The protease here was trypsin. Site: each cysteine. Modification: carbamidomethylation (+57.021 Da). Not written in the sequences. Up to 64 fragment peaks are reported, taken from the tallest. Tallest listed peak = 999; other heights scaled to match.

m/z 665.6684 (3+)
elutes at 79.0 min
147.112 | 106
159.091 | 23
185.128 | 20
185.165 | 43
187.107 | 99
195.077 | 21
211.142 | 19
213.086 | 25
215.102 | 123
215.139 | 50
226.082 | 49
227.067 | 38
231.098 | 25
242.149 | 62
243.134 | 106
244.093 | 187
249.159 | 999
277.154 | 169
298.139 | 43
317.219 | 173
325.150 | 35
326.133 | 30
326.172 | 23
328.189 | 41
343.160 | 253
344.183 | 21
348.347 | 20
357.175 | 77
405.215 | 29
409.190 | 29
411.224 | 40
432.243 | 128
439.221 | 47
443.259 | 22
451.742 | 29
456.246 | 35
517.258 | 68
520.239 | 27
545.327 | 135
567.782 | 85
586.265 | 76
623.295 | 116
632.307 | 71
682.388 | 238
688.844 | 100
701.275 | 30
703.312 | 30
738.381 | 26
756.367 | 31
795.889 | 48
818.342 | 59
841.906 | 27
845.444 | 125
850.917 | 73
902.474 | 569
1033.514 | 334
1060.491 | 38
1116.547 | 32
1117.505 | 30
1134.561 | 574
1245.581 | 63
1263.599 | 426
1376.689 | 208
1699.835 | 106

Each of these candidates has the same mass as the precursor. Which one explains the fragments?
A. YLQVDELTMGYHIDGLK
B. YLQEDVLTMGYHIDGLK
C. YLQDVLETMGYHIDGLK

C, sequence YLQDVLETMGYHIDGLK. Matched b and y ions per candidate: 17 for A, 15 for B and 21 for C.

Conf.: 0.99
Fragment assignments:
* 147.112 = y1
* 187.107 = internal DV-CO
* 213.086 = internal ET-H2O
* 215.102 = internal DV
* 215.139 = internal LE-CO
* 231.098 = internal ET
* 242.149 = internal LQ
* 243.134 = internal LE
* 244.093 = internal QD
* 249.159 = a2
* 277.154 = b2
* 317.219 = y3
* 326.172 = internal LET-H2O
* 328.189 = internal DVL
* 343.160 = internal QDV
* 344.183 = internal LET
* 357.175 = internal LQD
* 405.215 = b3
* 432.243 = y4
* 451.742 = y8++
* 456.246 = internal LQDV
* 517.258 = y9++
* 520.239 = b4
* 545.327 = y5
* 567.782 = y10++
* 623.295 = y11-H2O++
* 632.307 = y11++
* 682.388 = y6
* 688.844 = y12++
* 738.381 = y13++
* 795.889 = y14++
* 845.444 = y7
* 850.917 = y15-H2O++
* 902.474 = y8
* 1033.514 = y9
* 1116.547 = y10-H2O
* 1134.561 = y10
* 1245.581 = y11-H2O
* 1263.599 = y11
* 1376.689 = y12